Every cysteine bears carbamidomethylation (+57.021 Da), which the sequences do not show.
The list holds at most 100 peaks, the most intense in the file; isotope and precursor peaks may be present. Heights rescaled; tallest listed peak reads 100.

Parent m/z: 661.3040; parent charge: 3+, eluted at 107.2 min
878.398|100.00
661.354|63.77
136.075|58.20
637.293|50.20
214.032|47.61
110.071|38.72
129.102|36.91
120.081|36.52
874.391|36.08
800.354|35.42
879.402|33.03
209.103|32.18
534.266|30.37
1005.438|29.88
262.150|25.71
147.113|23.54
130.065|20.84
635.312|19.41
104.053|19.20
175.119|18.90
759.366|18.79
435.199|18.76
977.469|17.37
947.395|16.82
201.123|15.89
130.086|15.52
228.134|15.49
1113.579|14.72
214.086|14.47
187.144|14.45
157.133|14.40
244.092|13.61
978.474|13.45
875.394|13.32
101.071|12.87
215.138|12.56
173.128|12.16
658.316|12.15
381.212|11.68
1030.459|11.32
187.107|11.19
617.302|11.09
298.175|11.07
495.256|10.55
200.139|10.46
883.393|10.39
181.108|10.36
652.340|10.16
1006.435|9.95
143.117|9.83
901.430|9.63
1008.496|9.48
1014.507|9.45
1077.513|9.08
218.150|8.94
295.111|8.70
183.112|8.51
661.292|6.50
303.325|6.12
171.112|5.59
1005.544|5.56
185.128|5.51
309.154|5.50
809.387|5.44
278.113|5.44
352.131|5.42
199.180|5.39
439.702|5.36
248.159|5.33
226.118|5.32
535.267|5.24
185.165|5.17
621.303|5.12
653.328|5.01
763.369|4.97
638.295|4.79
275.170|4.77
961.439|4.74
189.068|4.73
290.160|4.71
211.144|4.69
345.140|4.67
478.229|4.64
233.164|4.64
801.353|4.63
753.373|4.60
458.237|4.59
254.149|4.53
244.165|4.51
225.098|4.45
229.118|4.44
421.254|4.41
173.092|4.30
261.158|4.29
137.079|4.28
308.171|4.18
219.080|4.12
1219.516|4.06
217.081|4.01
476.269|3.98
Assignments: {"147.11": "y1", "218.15": "y2", "381.21": "y3", "495.26": "y4", "658.32": "y5", "759.37": "y6", "874.39": "y7", "1005.44": "y8", "435.20": "b3", "534.27": "b4", "621.30": "b5", "878.40": "b7", "439.70": "b7(2+)", "977.47": "b8", "129.10": "y1-H2O", "130.09": "y1-NH3", "200.14": "y2-H2O", "201.12": "y2-NH3", "478.23": "y4-NH3", "345.14": "internal-SQE", "101.07": "immonium Q", "104.05": "immonium M", "136.08": "immonium Y", "137.08": "immonium Y M+1", "535.27": "b4 M+1", "875.39": "y7 M+1", "879.40": "b7 M+1", "978.47": "b8 M+1", "1006.44": "y8 M+1"}
Rank 1: RYDVSQEVMDTYNYAK - very strong, 99%
Mods: none; Formula: C86H128N22O30S; Theoretical neutral mass: 1980.8887 Da; Share of listed intensity explained: 41%; Backbone bonds with an ion: 12 of 15; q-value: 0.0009; Neutral mass: 1980.890 Da; Stretches of unproven order: R1-D3, Q6-E7

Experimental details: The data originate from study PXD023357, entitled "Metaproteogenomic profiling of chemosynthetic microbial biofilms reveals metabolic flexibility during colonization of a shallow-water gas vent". Proteins were subjected to digestion with trypsin.